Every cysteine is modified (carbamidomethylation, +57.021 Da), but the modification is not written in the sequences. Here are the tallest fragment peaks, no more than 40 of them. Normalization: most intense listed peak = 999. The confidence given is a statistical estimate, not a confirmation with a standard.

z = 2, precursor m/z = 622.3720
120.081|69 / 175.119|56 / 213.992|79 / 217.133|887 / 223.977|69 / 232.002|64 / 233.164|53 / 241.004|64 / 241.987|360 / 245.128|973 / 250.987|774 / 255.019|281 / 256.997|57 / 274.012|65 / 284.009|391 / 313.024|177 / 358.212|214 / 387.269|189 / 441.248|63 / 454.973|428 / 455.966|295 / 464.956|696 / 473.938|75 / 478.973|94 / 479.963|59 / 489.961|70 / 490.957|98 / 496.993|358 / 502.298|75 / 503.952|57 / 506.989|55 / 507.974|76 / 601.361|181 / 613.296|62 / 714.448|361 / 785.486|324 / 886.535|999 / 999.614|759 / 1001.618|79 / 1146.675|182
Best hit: PFLTALVDIVR [secure]
PTMs: none
Monoisotopic mass: 1242.7336 Da
Backbone bonds with an ion: 9 of 10
From protein: Fatty acid desaturase 3 (FADS3, Q9Y5Q0)
Taxon: Homo sapiens
Stretches of unproven order: I9-V10
Ions assigned:
| m/z | ion |
|---|---|
| 886.535 | y8 |
| 245.128 | b2 |
| 217.133 | a2 |
| 999.614 | y9 |
| 714.448 | y6 |
| 785.486 | y7 |
| 358.212 | b3 |
| 387.269 | y3 |
| 1146.675 | y10 |
| 601.361 | y5 |
| 502.298 | y4 |
| 120.081 | F immonium |
| 441.248 | b4-H2O |
| 175.119 | y1 |

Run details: Species sampled: Homo sapiens. Proteolysis: trypsin. The fragmentation method was HCD.